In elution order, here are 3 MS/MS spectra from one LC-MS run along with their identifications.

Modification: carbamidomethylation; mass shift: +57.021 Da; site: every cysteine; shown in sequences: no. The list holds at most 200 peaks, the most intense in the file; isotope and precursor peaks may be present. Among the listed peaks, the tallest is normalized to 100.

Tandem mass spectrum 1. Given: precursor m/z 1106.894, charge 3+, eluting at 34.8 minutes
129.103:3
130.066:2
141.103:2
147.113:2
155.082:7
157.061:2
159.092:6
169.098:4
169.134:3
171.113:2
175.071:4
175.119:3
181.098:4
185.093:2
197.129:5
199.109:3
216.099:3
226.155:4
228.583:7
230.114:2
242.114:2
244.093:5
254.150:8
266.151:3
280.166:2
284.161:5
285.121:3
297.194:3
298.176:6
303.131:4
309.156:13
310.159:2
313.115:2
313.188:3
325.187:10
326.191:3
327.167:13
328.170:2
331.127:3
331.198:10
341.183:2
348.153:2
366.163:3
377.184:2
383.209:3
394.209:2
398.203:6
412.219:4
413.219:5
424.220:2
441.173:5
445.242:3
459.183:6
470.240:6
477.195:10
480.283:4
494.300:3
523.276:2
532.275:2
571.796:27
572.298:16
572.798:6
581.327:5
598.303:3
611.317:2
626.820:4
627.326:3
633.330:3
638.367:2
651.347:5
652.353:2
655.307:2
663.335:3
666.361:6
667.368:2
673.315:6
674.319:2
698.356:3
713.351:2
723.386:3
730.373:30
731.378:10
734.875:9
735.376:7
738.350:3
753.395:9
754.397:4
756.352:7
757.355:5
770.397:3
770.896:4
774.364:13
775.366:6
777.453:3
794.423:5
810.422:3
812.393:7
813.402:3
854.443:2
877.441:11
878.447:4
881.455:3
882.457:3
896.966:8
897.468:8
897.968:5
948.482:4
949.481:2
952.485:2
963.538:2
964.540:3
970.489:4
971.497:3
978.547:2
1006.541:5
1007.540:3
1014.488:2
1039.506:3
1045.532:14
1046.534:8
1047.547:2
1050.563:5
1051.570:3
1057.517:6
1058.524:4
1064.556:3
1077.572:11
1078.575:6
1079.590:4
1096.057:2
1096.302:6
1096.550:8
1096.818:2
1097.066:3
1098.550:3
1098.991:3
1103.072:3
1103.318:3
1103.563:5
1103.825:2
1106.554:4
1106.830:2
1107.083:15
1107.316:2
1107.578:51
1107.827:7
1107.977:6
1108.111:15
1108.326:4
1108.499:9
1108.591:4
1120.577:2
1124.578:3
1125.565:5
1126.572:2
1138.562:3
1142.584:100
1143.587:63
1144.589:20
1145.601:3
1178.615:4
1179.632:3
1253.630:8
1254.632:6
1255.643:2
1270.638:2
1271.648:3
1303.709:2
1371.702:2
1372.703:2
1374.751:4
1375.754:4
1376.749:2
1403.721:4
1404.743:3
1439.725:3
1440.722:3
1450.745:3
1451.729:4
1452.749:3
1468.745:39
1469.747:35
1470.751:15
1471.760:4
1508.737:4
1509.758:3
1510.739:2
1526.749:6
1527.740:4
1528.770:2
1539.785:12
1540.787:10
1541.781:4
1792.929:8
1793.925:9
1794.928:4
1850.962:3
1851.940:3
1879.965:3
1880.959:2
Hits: {"SSSSQPVTPVSPVWSPGVAPTQPPAFPTSNPSK": "very strong, 99%"}
Share of listed intensity explained: 71% | Source protein: Synaptopodin-2 (SYNPO2, Q9UMS6) | Protein's organism: Homo sapiens
Labelled peaks: y1 at 147.113 | y3 at 331.198 | y4 at 445.242 | y5 at 532.275 | y7 at 730.373 | y8 at 877.441 | y9 at 948.482 | y10 at 1045.532 | y10^2 at 523.276 | y11 at 1142.584 | y11^2 at 571.796 | y12 at 1270.638 | y13 at 1371.702 | y14 at 1468.745 | y14^2 at 734.875 | y15 at 1539.785 | y15^2 at 770.397 | y18 at 1792.929 | y18^2 at 896.966 | y19 at 1879.965 | b2 at 175.071 | b5 at 477.195 | b7 at 673.315 | b8 at 774.364 | b10 at 970.489 | b11 at 1057.517 | b13 at 1253.630 | b14 at 1439.725 | b15 at 1526.749 | y1-H2O at 129.103 | y3-H2O at 313.188 | y7-NH3 at 713.351 | y11-H2O at 1124.578 | y11-NH3 at 1125.565 | y12-H2O^2 at 626.820 | y14-H2O at 1450.745 | y14-NH3 at 1451.729 | b2-H2O at 157.061 | b3-H2O at 244.093 | b4-H2O at 331.127 | b5-H2O at 459.183 | b7-H2O at 655.307 | b8-H2O at 756.352 | b11-H2O at 1039.506 | b15-H2O at 1508.737 | internal-AP-CO at 141.103 | internal-PG at 155.082 | internal-AP at 169.098 | internal-PV-CO at 169.134 | internal-VA at 171.113 | internal-TP-H2O at 181.098 | internal-SP at 185.093 | internal-PV at 197.129 | internal-TP at 199.109 | internal-SQ at 216.099 | internal-TQ at 230.114 | internal-SPG at 242.114 | internal-PGV at 254.150 | internal-PPA at 266.151 | internal-PVT-H2O at 280.166 | internal-PVS at 284.161 | internal-SSQ-H2O at 285.121 | internal-PVT at 298.176 | internal-SSQ at 303.131 | internal-PTQ-H2O at 309.156 | internal-QPV at 325.187 | internal-PTQ at 327.167 | internal-SPGV at 341.183 | internal-PVW at 383.209 | internal-QPPA at 394.209 | internal-APTQ at 398.203 | internal-SQPV at 412.219 | internal-PPAF at 413.219 | internal-PTQP at 424.220 | internal-SPVW at 470.240 | internal-PVSPV at 480.283 | internal-PVTPV at 494.300 | internal-PVTPVS at 581.327 | internal-PPAFPT at 611.317 | internal-PVSPVW at 666.361 | imm(W) at 159.092 | internal-PTQ-H2O+i at 310.159 | internal-QPV+i at 326.191 | internal-PTQ+i at 328.170 | y11^2+i at 572.298 | y11^2+2i at 572.798 | y12-H2O^2+i at 627.326 | internal-PVSPVW+i at 667.368 | b7+i at 674.319 | y7+i at 731.378 | y14^2+i at 735.376 | b8-H2O+i at 757.355 | y15^2+i at 770.896 | b8+i at 775.366 | y8+i at 878.447 | y18^2+i at 897.468 | y18^2+2i at 897.968 | y9+i at 949.481 | b10+i at 971.497 | y10+i at 1046.534 | b11+i at 1058.524 | y11-NH3+i at 1126.572 | y11+i at 1143.587 | y11+2i at 1144.589 | y11+3i at 1145.601 | b13+i at 1254.632 | b13+2i at 1255.643 | y12+i at 1271.648 | y13+i at 1372.703 | b14+i at 1440.722 | y14+i at 1469.747 | y14+2i at 1470.751 | y14+3i at 1471.760 | b15+i at 1527.740 | y15+i at 1540.787 | y15+2i at 1541.781 | y18+i at 1793.925 | y18+2i at 1794.928 | y19+i at 1880.959

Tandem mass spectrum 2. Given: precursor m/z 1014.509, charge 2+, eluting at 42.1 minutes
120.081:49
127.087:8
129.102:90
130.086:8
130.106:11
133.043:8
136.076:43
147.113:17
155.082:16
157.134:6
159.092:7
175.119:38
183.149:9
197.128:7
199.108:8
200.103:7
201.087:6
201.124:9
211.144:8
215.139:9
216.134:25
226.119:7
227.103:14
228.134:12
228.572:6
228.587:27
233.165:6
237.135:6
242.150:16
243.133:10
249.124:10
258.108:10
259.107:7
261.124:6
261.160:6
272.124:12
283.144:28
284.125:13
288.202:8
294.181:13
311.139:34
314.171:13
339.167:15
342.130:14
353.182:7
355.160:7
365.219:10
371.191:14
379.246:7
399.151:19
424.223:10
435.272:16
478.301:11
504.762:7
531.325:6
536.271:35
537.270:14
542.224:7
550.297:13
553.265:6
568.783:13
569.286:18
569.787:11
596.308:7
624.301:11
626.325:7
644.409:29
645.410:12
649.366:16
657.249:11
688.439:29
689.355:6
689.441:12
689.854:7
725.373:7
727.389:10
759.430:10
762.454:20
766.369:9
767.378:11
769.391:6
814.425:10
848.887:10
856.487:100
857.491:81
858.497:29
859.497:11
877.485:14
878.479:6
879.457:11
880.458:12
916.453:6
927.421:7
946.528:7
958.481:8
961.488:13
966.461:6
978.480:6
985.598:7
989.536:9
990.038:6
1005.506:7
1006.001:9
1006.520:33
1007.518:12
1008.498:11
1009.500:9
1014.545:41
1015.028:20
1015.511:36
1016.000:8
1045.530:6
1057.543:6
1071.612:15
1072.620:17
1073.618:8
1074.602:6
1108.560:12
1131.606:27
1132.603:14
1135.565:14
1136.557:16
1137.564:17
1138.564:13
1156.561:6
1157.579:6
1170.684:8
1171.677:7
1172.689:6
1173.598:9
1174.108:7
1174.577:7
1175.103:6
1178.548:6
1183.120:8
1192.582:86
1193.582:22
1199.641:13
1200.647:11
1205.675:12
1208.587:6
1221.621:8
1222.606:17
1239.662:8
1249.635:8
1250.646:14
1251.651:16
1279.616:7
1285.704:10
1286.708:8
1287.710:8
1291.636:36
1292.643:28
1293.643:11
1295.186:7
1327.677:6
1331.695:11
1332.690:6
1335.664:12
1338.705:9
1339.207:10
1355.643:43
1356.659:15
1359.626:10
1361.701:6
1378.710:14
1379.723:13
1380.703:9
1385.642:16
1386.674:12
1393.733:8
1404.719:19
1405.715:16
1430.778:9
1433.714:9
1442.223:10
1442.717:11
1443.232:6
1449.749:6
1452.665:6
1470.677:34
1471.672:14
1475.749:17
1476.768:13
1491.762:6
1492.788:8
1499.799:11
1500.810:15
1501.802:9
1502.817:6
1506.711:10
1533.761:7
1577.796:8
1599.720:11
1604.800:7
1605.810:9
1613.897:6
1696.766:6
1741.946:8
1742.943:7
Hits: {"YFLEALCGQEEPLLAFK": "very strong, 99%"}
Share of listed intensity explained: 22% | Source protein: Telomerase-binding protein EST1A (SMG6, Q86US8) | Protein's organism: Homo sapiens
Labelled peaks: y1 at 147.113 | y2 at 294.181 | y3 at 365.219 | y4 at 478.301 | y6 at 688.439 | y8 at 946.528 | y10 at 1131.606 | y11 at 1291.636 | y12 at 1404.719 | y13 at 1475.749 | y14 at 1604.800 | b2 at 311.139 | b3 at 424.223 | b4 at 553.265 | b5 at 624.301 | y1-H2O at 129.102 | y1-NH3 at 130.086 | a2 at 283.144 | a5 at 596.308 | prec-H2O^2 at 1005.506 | internal-LEA at 314.171 | imm(F) at 120.081 | imm(C(cam)) at 133.043 | imm(Y) at 136.076 | y1-H2O+i at 130.106 | y6+i at 689.441 | prec-H2O^2+i at 1006.001 | y10+i at 1132.603 | y11+i at 1292.643 | y11+2i at 1293.643 | y12+i at 1405.715 | y14+i at 1605.810
Likely co-fragmented peptide: KLHEEEIQELQAQIQEQHVQIDVDVSKPDLTAALR (4+, m/z 1013.53): y1 at 175.119 | y2 at 288.202 | b3 at 379.246 | y5 at 531.325 | y6 at 644.409 | b6 at 766.369 | y8 at 856.487 | b7 at 879.457 | b8 at 1007.518 | y10 at 1071.612 | b9 at 1136.557 | y11 at 1170.684 | b10 at 1249.635 | y12 at 1285.704 | y14 at 1499.799

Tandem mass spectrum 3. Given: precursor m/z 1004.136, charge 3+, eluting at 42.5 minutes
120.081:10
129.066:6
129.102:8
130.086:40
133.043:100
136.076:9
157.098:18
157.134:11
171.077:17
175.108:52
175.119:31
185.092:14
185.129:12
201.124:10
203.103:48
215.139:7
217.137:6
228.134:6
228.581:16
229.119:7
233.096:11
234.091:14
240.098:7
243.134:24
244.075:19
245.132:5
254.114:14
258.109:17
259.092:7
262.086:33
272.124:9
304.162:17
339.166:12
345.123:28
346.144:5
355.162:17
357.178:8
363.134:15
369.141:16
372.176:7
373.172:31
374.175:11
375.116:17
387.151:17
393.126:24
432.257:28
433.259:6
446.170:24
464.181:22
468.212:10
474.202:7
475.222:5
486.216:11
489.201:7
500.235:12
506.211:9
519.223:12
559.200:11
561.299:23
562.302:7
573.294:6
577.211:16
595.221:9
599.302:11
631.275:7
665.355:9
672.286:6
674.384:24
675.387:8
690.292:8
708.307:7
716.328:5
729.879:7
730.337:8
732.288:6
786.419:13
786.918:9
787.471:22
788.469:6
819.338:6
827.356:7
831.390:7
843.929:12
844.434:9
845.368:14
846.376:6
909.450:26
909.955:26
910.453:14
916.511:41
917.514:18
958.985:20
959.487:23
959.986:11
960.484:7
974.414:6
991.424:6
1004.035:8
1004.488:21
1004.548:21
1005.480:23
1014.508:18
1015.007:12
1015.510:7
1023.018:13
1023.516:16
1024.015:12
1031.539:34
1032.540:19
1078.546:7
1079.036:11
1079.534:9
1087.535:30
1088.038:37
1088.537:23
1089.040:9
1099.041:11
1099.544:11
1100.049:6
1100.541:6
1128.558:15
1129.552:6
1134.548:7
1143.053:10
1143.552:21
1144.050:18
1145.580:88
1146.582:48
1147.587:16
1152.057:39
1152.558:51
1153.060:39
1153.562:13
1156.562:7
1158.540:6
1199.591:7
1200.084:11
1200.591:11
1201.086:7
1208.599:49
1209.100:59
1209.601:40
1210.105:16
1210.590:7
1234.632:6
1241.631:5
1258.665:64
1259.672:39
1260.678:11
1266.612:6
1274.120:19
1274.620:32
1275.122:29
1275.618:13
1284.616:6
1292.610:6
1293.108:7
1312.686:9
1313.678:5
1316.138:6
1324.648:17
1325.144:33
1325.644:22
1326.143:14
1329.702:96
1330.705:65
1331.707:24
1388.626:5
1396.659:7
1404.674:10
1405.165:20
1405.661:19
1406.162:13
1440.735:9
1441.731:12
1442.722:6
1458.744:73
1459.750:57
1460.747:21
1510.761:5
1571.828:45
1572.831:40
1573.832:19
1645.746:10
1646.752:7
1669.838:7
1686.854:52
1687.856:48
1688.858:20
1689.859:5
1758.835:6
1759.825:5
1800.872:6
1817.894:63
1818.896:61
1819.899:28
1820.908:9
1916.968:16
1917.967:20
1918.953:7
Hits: {"TTCTMLEEQVMDLEALNDELLEKER": "very strong, 99%"}
Share of listed intensity explained: 82% | Source protein: Citron Rho-interacting kinase (CIT, O14578) | Protein's organism: Homo sapiens
Labelled peaks: y1 at 175.119 | y2 at 304.162 | y3 at 432.257 | y4 at 561.299 | y5 at 674.384 | y6 at 787.471 | y7 at 916.511 | y8 at 1031.539 | y9 at 1145.580 | y9^2 at 573.294 | y10 at 1258.665 | y11 at 1329.702 | y11^2 at 665.355 | y12 at 1458.744 | y12^2 at 729.879 | y13 at 1571.828 | y13^2 at 786.419 | y14 at 1686.854 | y14^2 at 843.929 | y15 at 1817.894 | y15^2 at 909.450 | y16 at 1916.968 | y16^2 at 958.985 | y17^2 at 1023.018 | y18^2 at 1087.535 | y19^2 at 1152.057 | y20^2 at 1208.599 | y21^2 at 1274.120 | y22^2 at 1324.648 | b2 at 203.103 | b3 at 363.134 | b4 at 464.181 | b5 at 595.221 | b6 at 708.307 | y8-NH3 at 1014.508 | y9-NH3 at 1128.558 | y10-NH3 at 1241.631 | y11-NH3 at 1312.686 | y12-H2O at 1440.735 | y14-NH3 at 1669.838 | y15-NH3 at 1800.872 | y19-H2O^2 at 1143.053 | y19-NH3^2 at 1143.552 | y20-H2O^2 at 1199.591 | y22-NH3^2 at 1316.138 | b2-H2O at 185.092 | b3-H2O at 345.123 | b4-H2O at 446.170 | b5-H2O at 577.211 | b6-H2O at 690.292 | b7-H2O at 819.338 | a2 at 175.108 | internal-AL-CO at 157.134 | internal-AL at 185.129 | internal-DL-CO at 201.124 | internal-LE-CO at 215.139 | internal-ML-CO at 217.137 | internal-QV at 228.134 | internal-DL at 229.119 | internal-TM at 233.096 | internal-TC-CO at 234.091 | internal-EQ-H2O at 240.098 | internal-LE at 243.134 | internal-TC-H2O at 244.075 | internal-ML at 245.132 | internal-EQ at 258.109 | internal-EE at 259.092 | internal-TC at 262.086 | internal-EQV-H2O at 339.166 | internal-VMD at 346.144 | internal-EQV at 357.178 | internal-EEQ-H2O at 369.141 | internal-LEE at 372.176 | internal-MLE at 374.175 | internal-CTM-H2O at 375.116 | internal-EEQ at 387.151 | internal-CTM at 393.126 | internal-QVMD at 474.202 | internal-TMLE at 475.222 | internal-MDLE at 489.201 | internal-LEEQ at 500.235 | internal-CTML at 506.211 | imm(C(cam)) at 133.043 | y3+i at 433.259 | y4+i at 562.302 | y5+i at 675.387 | y13^2+i at 786.918 | y6+i at 788.469 | y14^2+i at 844.434 | y15^2+i at 909.955 | y15^2+2i at 910.453 | y7+i at 917.514 | y16^2+i at 959.487 | y16^2+2i at 959.986 | y16^2+3i at 960.484 | y8-NH3+i at 1015.510 | y17^2+i at 1023.516 | y17^2+2i at 1024.015 | y8+i at 1032.540 | y18^2+i at 1088.038 | y18^2+2i at 1088.537 | y18^2+3i at 1089.040 | y9-NH3+i at 1129.552 | y19-NH3^2+i at 1144.050 | y9+i at 1146.582 | y9+2i at 1147.587 | y19^2+i at 1152.558 | y19^2+2i at 1153.060 | y19^2+3i at 1153.562 | y20-H2O^2+i at 1200.084 | y20-H2O^2+2i at 1200.591 | y20-H2O^2+3i at 1201.086 | y20^2+i at 1209.100 | y20^2+2i at 1209.601 | y20^2+3i at 1210.105 | y10+i at 1259.672 | y10+2i at 1260.678 | y21^2+i at 1274.620 | y21^2+2i at 1275.122 | y21^2+3i at 1275.618 | y11-NH3+i at 1313.678 | y22^2+i at 1325.144 | y22^2+2i at 1325.644 | y22^2+3i at 1326.143 | y11+i at 1330.705 | y11+2i at 1331.707 | y12-H2O+i at 1441.731 | y12-H2O+2i at 1442.722 | y12+i at 1459.750 | y12+2i at 1460.747 | y13+i at 1572.831 | y13+2i at 1573.832 | y14+i at 1687.856 | y14+2i at 1688.858 | y14+3i at 1689.859 | y15+i at 1818.896 | y15+2i at 1819.899 | y15+3i at 1820.908 | y16+i at 1917.967

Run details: The specimen is from Homo sapiens. Peptides were produced with trypsin as the protease. Setup: Orbitrap Exploris 480, HCD.